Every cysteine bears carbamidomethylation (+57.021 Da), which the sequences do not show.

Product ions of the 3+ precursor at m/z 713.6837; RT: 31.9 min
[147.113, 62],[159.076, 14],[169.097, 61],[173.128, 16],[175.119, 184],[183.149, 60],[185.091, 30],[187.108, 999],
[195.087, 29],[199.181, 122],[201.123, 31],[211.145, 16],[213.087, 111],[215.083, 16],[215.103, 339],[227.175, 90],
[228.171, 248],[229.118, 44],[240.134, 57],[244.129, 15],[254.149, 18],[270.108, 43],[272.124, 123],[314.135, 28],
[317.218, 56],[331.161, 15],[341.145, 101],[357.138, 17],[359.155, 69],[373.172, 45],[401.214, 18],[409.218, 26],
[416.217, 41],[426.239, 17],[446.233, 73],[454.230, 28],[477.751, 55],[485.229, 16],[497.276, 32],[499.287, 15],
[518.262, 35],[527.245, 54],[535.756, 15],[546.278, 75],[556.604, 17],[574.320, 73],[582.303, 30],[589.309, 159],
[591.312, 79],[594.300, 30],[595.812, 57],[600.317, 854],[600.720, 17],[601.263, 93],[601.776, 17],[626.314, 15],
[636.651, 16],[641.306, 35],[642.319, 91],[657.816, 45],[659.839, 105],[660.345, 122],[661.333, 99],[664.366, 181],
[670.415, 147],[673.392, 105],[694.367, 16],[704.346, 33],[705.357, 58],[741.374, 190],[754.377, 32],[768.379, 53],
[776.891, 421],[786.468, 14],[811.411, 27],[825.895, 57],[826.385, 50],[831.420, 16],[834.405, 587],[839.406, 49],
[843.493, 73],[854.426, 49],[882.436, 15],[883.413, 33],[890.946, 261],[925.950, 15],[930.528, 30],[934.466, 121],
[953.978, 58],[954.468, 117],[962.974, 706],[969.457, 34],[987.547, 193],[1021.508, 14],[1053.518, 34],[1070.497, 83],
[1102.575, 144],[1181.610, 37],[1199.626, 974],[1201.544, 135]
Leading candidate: DVGSLDAYQVHHRPYPER
How sure: secure, 99%
Competing matches: none close
Chemical formula: C94H139N29O29
Explained intensity: 49%
Taxon: Myxococcus xanthus
Residues the ladder does not order: D1-V2, P14-Y15, P16-E17
Ion assignments: 175.119 y1, 401.214 y3, 661.333 y5, 409.218 y6(2+), 477.751 y7(2+), 546.278 y8(2+), 595.812 y9(2+), 659.839 y10(2+), 741.374 y11(2+), 776.891 y12(2+), 834.405 y13(2+), 890.946 y14(2+), 934.466 y15(2+), 962.974 y16(2+), 642.319 y16(3+), 215.103 b2, 272.124 b3, 359.155 b4, 768.379 y12-17(2+), 825.895 y13-17(2+), 882.436 y14-17(2+), 925.950 y15-17(2+), 953.978 y16-18(2+), 954.468 y16-17(2+), 341.145 b4-18, 454.230 b5-18, 187.108 a2, 244.129 a3, 331.161 a4, 173.128 internal SL-28, 201.123 internal SL, 229.118 internal LD, 373.172 internal GSLD, 660.345 y10(2+) M+1
Another precursor seems to contribute: VKPDGSGIVQEGLK, charge 2, m/z 713.90; its peaks: 147.113 y1, 228.171 b2, 317.218 y3, 574.320 y5, 673.392 y6, 786.468 y7, 843.493 y8, 930.528 y9, 987.547 y10, 1102.575 y11, 1199.626 y12

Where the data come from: The sample derives from Myxococcus xanthus DK 1622. Sample details: strain: DK1622 derivative. The digestion used trypsin. MS instrument: Q Exactive.